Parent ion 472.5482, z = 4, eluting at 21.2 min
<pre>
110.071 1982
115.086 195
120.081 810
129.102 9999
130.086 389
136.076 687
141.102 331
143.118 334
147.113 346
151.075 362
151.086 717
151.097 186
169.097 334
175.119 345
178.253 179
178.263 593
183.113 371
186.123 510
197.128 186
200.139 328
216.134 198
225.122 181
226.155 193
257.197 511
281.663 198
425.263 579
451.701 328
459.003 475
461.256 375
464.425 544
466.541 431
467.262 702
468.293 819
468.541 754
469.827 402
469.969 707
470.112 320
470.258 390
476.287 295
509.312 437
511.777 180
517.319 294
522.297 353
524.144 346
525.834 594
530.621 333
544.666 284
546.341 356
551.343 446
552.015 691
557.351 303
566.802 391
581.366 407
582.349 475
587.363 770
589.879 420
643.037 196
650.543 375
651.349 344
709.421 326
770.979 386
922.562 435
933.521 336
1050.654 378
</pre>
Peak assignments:
120.081	imm(F)
129.102	b2^2
216.134	int. KS
257.197	b2
468.293	precursor-17^4
468.541	precursor-17^4 isotope
476.287	y4-18
517.319	b8-17^2
525.834	b8^2
581.366	b9-17^2
589.879	b9^2
709.421	y6
770.979	b12^2
1050.654	b8
Candidate: KKKKRFSFKKSFKLS (prob. 0.90)
Modified residues: none
Chemical formula: C90H151N25O19
Calculated mass: 1886.1618 Da
Mass error: +1.0 ppm
Bond coverage: 4 of 14
Species: Homo sapiens

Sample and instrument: This sample is of Homo sapiens origin. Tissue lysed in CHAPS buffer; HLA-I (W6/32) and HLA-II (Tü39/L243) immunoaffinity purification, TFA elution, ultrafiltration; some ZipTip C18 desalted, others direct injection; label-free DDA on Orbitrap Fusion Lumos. No protease step here; the peptides were measured undigested. Which instrument and fragmentation? Orbitrap Fusion Lumos and HCD.